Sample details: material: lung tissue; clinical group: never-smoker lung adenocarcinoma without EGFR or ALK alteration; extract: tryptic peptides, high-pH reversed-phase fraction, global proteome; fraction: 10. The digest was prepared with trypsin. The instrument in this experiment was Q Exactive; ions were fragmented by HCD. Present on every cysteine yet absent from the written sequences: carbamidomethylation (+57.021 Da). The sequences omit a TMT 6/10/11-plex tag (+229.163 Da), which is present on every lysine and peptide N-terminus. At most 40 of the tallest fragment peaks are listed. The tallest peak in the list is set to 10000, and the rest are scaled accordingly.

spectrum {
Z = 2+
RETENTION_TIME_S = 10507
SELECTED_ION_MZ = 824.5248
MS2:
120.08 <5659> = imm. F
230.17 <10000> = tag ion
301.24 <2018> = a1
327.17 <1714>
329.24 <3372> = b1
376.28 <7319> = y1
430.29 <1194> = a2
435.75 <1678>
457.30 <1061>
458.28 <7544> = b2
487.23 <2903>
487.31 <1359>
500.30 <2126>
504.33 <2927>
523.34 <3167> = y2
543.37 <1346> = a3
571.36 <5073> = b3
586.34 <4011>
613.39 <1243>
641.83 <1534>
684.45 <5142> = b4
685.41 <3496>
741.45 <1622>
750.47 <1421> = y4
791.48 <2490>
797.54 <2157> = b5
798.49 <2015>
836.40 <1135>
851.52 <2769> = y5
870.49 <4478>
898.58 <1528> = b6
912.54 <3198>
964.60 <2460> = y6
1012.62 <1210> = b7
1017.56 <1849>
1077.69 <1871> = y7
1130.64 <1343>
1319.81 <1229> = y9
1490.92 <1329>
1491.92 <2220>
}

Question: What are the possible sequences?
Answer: VEILLTNLFK
Confidence: near certain

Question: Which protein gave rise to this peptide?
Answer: Exportin-2 (CSE1L, P55060), residues 550 to 559.

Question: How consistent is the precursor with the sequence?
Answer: theoretical_mz=824.5261; error=-1.6 ppm.

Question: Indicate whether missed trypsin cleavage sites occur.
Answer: It has none.